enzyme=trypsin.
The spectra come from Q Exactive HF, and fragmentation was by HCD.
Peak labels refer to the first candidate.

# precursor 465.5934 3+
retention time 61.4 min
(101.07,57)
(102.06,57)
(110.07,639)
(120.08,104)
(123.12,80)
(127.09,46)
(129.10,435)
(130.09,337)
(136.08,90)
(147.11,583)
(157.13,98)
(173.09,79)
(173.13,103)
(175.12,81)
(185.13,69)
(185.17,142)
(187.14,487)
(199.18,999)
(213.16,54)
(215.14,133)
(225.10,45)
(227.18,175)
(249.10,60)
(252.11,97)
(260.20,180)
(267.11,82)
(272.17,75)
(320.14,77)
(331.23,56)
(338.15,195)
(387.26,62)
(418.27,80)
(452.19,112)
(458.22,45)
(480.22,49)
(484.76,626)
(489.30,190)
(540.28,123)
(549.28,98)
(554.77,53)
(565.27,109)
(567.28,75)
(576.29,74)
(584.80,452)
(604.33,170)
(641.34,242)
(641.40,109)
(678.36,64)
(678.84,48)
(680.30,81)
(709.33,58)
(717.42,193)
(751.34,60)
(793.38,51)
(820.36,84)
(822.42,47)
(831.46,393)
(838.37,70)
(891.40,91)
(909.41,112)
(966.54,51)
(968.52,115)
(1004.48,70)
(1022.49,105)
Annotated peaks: y1 = 147.11; y2 = 260.20; y3 = 331.23; y4 = 418.27; y5 = 489.30; y6 = 604.33; y7 = 717.42; y8 = 831.46; y9 = 968.52; y9++ = 484.76; y11++ = 584.80; y12++ = 641.34; b2 = 227.18; b6 = 678.36; y1-H2O = 129.10; y1-NH3 = 130.09; y11-NH3++ = 576.29; a2 = 199.18; int. AI-CO = 157.13; int. AI = 185.13; int. HN = 252.11; int. GE[Methyl]H-H2O = 320.14; int. GE[Methyl]H = 338.15; int. GE[Methyl]HN = 452.19; int. HNLD = 480.22; H immonium = 110.07
Shortlist: {"LLGE[Methyl]HNLDASAIK": "85%", "another sequence or form": "15%"}
PTMs: methylation on E4; Formula: C61H103N17O20; Theoretical neutral mass: 1393.7565 Da; Matched intensity: 66%; Backbone bonds with an ion: 11 of 12; Observed mass: 1393.758 Da; Stretches of unproven order: G3-E4